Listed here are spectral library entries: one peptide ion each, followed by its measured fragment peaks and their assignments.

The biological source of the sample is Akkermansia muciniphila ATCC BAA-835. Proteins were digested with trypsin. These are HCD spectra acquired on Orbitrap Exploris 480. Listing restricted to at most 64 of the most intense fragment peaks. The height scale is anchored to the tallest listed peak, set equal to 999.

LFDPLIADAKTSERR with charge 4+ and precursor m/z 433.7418
112.087 (19) = Imm-R-NH3
120.081 (407) = Imm-F
129.102 (51)
166.114 (24) = y2 2+
175.119 (62) = y1
183.149 (197) = int(PL-CO)
185.092 (93) = int(DP-CO)
187.108 (75)
196.061 (16)
199.181 (30) = int(LI-CO)
211.144 (122) = int(PL)
213.087 (93) = int(DP)
217.097 (35)
227.178 (20) = int(LI)
233.165 (277) = a2
235.108 (67) = int(FD-CO)
261.160 (66) = b2
263.103 (51) = int(FD)
283.163 (15) = y7 3+
308.159 (21)
324.228 (38) = int(PLI)
324.675 (39) = y5 2+
325.166 (25)
326.171 (115) = int(DPL)
331.221 (70) = y2
333.179 (39)
360.682 (16)
376.187 (67) = b3
388.153 (21)
388.723 (47) = y6 2+
415.725 (19) = y7-NH3 2+
420.908 (15)
424.241 (387) = y7 2+
439.253 (17) = int(DPLI)
445.245 (14) = a4
447.253 (16)
452.925 (338) = y12 3+
465.588 (18)
473.239 (67) = b4
481.755 (225) = y8 2+
491.268 (37) = y13 3+
508.267 (32) = y9-H2O 2+
508.760 (55) = y9-NH3 2+
510.291 (20) = int(PLIAD)
512.263 (15)
517.273 (838) = y9 2+
558.329 (18) = a5
559.342 (14)
564.811 (35) = y10-H2O 2+
565.303 (67) = y10-NH3 2+
573.815 (999) = y10 2+
574.201 (22)
578.803 (20)
586.322 (41) = b5
587.333 (19)
621.354 (28) = y11-H2O 2+
621.846 (25) = y11-NH3 2+
630.356 (508) = y11 2+
648.341 (30) = y5
649.327 (19)
665.346 (41)
670.370 (16) = y12-NH3 2+
678.883 (324) = y12 2+
736.400 (35) = y13 2+
Confidence in the match: 99%